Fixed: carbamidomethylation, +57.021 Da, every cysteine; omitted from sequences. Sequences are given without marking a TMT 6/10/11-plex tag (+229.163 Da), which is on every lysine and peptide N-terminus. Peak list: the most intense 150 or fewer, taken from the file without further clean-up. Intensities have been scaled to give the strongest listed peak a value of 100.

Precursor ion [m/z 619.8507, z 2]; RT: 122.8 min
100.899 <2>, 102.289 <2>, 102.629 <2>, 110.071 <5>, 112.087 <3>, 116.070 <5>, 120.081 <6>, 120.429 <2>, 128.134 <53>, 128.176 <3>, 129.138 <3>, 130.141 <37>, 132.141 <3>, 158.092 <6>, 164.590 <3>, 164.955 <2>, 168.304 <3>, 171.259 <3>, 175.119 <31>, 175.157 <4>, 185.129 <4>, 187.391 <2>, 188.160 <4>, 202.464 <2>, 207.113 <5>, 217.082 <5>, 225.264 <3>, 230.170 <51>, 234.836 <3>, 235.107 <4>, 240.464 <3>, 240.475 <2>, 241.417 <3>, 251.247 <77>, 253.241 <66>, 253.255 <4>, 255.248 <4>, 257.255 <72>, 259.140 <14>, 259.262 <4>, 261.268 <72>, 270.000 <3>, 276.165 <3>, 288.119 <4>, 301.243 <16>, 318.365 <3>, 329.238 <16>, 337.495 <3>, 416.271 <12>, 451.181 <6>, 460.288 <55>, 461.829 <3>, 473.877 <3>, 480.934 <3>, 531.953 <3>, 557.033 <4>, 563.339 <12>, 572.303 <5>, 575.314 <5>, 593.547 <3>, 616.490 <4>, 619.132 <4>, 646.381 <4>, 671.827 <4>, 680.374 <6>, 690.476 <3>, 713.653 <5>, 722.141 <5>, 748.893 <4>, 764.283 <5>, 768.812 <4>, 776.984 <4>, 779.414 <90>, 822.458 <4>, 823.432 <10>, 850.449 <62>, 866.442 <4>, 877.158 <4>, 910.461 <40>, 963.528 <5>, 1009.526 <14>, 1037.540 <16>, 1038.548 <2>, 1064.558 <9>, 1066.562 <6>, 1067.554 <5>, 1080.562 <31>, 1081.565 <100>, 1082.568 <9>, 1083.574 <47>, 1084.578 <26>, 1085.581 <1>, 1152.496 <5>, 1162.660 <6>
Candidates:
- VSFTDALTR [99%]
Monoisotopic mass: 1237.6869 Da; Error: -0.1 ppm; Backbone bonds with an ion: 8 of 8; Protein match: SH3 domain-containing protein (MGAL_10B073607, A0A8B6HA24); Protein positions: 829-837; Protein's organism: Mytilus galloprovincialis; Observed mass: 1237.687 Da; Residues the ladder does not order: none
What each peak is:
  112.087 imm R-NH3
  120.081 imm F
  128.134 reporter
  129.138 reporter
  130.141 reporter
  158.092 y1-NH3
  175.119 y1
  230.170 intact tag
  259.140 y2-NH3
  276.165 y2
  288.119 TDA internal
  301.243 a1
  329.238 b1
  416.271 b2
  451.181 SFTD internal
  460.288 y4
  563.339 b3
  575.314 y5
  646.381 b4-H2O
  779.414 b5
  822.458 a6
  823.432 y7
  850.449 b6
  910.461 y8
  963.528 b7

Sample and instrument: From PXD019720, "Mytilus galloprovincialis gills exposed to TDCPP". Species: Mytilus galloprovincialis. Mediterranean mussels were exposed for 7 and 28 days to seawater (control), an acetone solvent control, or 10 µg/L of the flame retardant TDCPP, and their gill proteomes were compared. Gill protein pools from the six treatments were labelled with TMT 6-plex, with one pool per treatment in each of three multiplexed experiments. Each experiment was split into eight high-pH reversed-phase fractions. Sample conditions: run type: fraction series; material: gills; mixed conditions: control, solvent control (acetone) and TDCPP 10 µg/L at 7 and 28 days; extract: high pH reversed-phase peptide fraction; fraction: fraction 6. Proteins were subjected to digestion with trypsin. The mass spectrometer used for acquisition was LTQ Orbitrap Elite.